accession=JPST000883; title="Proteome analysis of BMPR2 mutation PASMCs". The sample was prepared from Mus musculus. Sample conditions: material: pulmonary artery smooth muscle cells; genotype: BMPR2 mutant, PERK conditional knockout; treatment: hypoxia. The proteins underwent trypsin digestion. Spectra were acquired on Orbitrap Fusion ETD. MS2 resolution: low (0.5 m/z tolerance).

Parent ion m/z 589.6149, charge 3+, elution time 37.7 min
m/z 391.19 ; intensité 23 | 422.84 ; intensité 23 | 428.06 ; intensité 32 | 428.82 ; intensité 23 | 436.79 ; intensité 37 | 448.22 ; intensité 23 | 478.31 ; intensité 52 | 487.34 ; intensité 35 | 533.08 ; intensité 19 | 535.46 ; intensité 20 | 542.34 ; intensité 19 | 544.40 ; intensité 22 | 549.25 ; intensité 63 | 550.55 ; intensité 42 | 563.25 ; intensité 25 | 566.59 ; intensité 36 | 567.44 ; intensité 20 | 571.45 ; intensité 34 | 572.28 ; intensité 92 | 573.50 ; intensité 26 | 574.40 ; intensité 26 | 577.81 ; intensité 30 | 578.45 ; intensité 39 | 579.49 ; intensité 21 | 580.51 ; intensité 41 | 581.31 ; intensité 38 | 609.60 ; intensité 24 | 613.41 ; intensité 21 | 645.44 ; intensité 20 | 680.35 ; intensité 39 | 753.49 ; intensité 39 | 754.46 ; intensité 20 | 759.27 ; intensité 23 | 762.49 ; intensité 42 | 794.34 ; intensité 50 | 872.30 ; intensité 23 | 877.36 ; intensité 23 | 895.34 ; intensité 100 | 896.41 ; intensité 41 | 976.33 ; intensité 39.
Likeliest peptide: NKNNAC(cam)GITNMASFPK
Probability correct: 99%
Formula: C73H119N23O24S2
Calculated mass: 1765.8240 Da
Error: -0.6 ppm
Explained intensity: 51%
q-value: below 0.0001
Protein match: Cathepsin K (Ctsk, P55097)
Protein positions: 313-328
Protein's organism: Mus musculus
Order taken from the database: N1-A5, P15-K16
Interpreted peaks:
* 391.19 = y3 +FPK
* 478.31 = y4 +S
* 549.25 = y5 +A
* 680.35 = y6 +M
* 794.34 = y7 +N
* 895.34 = y8 +T
* 448.22 = y8^2
* 533.08 = y10^2 +GI
* 613.41 = y11^2 +C(cam)
* 542.34 = b5
* 759.27 = b7 +C(cam)G
* 872.30 = b8 +I
* 436.79 = b8^2
* 487.34 = b9^2 +T
* 544.40 = b10^2 +N
* 609.60 = b11^2 +M
* 645.44 = b12^2 +A
* 762.49 = b14^2 +SF
* 877.36 = y8-H2O
* 896.41 = y8 M+1